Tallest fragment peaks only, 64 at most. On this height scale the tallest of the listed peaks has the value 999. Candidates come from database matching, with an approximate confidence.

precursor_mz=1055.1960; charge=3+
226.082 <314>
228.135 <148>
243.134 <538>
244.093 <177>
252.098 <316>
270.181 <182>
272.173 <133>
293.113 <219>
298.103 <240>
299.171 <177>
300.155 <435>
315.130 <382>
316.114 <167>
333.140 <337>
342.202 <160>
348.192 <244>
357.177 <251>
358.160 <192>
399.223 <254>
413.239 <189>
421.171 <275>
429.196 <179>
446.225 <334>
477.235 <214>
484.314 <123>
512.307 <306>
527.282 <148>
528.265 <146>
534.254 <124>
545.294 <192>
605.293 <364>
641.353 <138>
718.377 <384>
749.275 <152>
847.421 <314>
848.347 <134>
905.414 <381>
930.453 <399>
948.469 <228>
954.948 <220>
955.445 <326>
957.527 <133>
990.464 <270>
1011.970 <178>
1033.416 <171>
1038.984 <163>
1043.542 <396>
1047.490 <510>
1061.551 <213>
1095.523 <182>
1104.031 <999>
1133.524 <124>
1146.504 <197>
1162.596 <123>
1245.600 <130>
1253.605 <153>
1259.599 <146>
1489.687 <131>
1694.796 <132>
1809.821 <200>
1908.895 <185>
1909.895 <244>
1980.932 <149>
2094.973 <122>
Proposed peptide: AIYEQLETITDKC(+57.02)EDVANIIEGIVLENA, probability 0.99
Precursor error: +0.6 ppm; Share of listed intensity explained: 81%; Bond coverage: 18 of 27; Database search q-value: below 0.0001; From protein: DUF47 domain-containing protein (H16_A2274, Q0K9F0); Position in protein: 181-208; Order not shown by the fragments: A1-Y3, D11-E14, I20-G22, E26-A28
Identified fragments: 226.082 = EN-H2O internal; 228.135 = NI internal; 243.134 = LE internal; 244.093 = EN internal; 270.181 = GIV internal; 293.113 = YE internal; 299.171 = ANI internal; 300.155 = IEG internal; 315.130 = y3-H2O; 316.114 = y3-NH3; 333.140 = y3; 342.202 = VLE internal; 348.192 = b3; 357.177 = LEN internal; 399.223 = EGIV internal; 413.239 = IIEG internal; 421.171 = YEQ internal; 429.196 = y4-NH3; 446.225 = y4; 477.235 = b4; 527.282 = y5-H2O; 528.265 = y5-NH3; 534.254 = IYEQ internal; 545.294 = y5; 605.293 = b5; 641.353 = y6-NH3; 718.377 = b6; 847.421 = b7; 905.414 = b15 2+; 930.453 = b8-H2O; 948.469 = b8; 954.948 = b16 2+; 955.445 = b16 2+ M+1; 957.527 = y9; 990.464 = b17 2+; 1038.984 = b18-NH3 2+; 1043.542 = b9-H2O; 1047.490 = b18 2+; 1061.551 = b9; 1095.523 = b19-NH3 2+; 1104.031 = b19 2+; 1162.596 = b10; 1253.605 = b22 2+; 1694.796 = b14; 1809.821 = b15; 1908.895 = b16; 1909.895 = b16 M+1

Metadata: The specimen is from Cupriavidus necator H16. Conditions of this sample: strain: H16 (DSM 428); genome: GCA_000009285.2; material: whole cells; setting: chemostat steady state; medium: minimal medium, ammonium limitation (fructose carbon source); dilution rate: 0.25 per hour. Protease: trypsin. How were the spectra acquired? On Q Exactive HF, using HCD.